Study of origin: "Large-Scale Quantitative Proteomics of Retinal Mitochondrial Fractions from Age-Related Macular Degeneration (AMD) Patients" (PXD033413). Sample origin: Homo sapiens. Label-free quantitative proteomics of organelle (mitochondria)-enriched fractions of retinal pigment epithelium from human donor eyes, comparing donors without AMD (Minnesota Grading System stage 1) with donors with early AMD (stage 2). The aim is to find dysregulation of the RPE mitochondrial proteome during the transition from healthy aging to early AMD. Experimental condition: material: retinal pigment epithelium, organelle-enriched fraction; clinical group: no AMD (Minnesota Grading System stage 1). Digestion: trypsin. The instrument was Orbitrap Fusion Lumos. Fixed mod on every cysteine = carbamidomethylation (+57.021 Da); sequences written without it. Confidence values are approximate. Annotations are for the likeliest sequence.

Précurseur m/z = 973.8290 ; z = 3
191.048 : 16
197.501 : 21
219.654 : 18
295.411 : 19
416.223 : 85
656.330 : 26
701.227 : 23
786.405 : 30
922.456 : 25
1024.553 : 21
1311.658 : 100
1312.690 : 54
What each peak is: y4+ at 416.223 | y8+ at 786.405 | y14+ at 1311.658 | y14++ at 656.330 | b11+ at 1024.553
Call: VEGGSPTLGLLGGSPSAQPGTGNVEAGIPSGR
Probability: 0.60
Alternatives: nothing close
Precursor neutral mass: 2918.465 Da